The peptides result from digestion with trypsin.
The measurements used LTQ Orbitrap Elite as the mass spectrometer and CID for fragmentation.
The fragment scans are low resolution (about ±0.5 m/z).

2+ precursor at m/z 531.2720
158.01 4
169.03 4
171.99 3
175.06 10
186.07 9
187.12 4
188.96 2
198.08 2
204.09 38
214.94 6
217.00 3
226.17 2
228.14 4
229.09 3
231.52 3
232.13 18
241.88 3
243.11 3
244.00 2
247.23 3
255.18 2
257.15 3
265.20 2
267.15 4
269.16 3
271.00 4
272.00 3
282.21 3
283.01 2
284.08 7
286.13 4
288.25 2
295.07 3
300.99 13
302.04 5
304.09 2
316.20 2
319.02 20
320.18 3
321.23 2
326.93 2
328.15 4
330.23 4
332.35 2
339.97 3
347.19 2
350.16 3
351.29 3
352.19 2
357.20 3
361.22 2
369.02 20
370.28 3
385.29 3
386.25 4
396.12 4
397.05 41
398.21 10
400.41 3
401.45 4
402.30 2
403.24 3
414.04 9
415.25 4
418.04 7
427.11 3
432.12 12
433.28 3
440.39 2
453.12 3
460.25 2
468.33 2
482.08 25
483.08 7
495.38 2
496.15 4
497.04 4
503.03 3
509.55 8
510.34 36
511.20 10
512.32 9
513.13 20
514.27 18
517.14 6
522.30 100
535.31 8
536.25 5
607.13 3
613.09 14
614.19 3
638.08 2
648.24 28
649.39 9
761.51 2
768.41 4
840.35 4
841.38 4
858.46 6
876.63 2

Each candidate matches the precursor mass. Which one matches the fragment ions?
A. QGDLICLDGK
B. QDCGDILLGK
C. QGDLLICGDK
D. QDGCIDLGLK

A fits best. Matched b and y fragment ions: 11 for A, 5 for B, 8 for C and 4 for D.

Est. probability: 99%
Annotated peaks:
- 204.09: y2
- 319.02: y3
- 432.12: y4
- 535.31: y5
- 648.24: y6
- 300.99: b3
- 414.04: b4
- 517.14: y5-H2O
- 169.03: b2-NH3
- 284.08: b3-NH3
- 396.12: b4-H2O
- 397.05: b4-NH3
- 613.09: b6-NH3
- 840.35: b8-H2O
- 158.01: a2
- 186.07: b2 or y2-H2O
- 522.30: p-H2O++
- 398.21: b4-NH3 13C
- 433.28: y4 13C
- 614.19: b6-NH3 13C
- 649.39: y6 13C